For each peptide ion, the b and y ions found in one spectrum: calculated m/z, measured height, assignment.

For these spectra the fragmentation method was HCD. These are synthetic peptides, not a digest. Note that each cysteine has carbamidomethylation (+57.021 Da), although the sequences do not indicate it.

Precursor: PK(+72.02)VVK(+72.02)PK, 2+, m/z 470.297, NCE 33
147.11 28 y1
244.17 100 y2
298.18 72 b2
348.72 1 b5 2+
397.24 50 b3
421.77 5 y6 2+
444.28 34 y3
496.31 33 b4
543.35 27 y4
642.42 64 y5
696.43 17 b5
842.53 54 y6

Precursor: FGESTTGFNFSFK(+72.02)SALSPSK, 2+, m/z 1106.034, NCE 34
147.11 35 y1
205.10 54 b2
234.14 29 y2
331.20 100 y3
418.23 96 y4
689.38 68 y7
889.50 22 y8
1036.57 19 y9
1123.60 49 y10
1270.67 35 y11
1384.71 53 y12
1588.80 33 y14

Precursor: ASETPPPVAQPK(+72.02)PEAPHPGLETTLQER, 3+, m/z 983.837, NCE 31
159.08 22 b2
175.12 21 y1
288.12 21 b3
304.16 4 y2
389.17 34 b4
432.22 4 y3
486.22 6 b5
572.30 27 y10 2+
583.27 5 b6
638.33 2 b12 2+
640.83 1 y11 2+
646.35 1 y5
689.36 16 y12 2+
724.88 9 y13 2+
747.40 8 y6
779.39 1 b8
789.40 2 y14 2+
837.93 38 y15 2+
850.43 5 b9
876.44 6 y7
937.98 5 y16 2+
978.49 9 b10
986.51 74 y17 2+
989.53 1 y8
1046.55 7 y9
1050.54 5 y18 2+
1075.54 1 b11
1086.06 5 y19 2+
1135.59 3 y20 2+
1143.60 53 y10
1184.12 40 y21 2+
1203.10 1 b23 2+
1232.65 100 y22 2+
1275.66 4 b12
1281.17 78 y23 2+
1323.67 1 b25 2+
1331.70 2 y24 2+
1377.71 9 y12
1396.22 3 y25 2+
1439.73 1 y26 2+
1448.75 6 y13
1572.79 2 b15
1577.79 1 y14
1674.84 11 y15
1972.01 6 y17

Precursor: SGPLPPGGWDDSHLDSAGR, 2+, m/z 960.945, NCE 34
175.12 68 y1
242.11 50 b3
390.21 36 y4
549.30 47 b6
735.32 35 y14 2+
783.85 100 y15 2+
917.43 48 y18 2+
1566.69 45 y15

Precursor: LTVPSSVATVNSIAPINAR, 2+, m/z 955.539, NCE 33
175.12 20 y1
215.14 14 b2
360.20 9 y3
570.34 58 y5
641.37 49 y6
754.46 16 y7
798.94 8 y16 2+
841.49 29 y8
955.53 100 y9
955.55 100 b10
1054.60 37 y10
1155.65 68 y11
1226.69 87 y12
1325.75 15 y13
1412.79 14 y14
1499.82 9 y15
1596.87 52 y16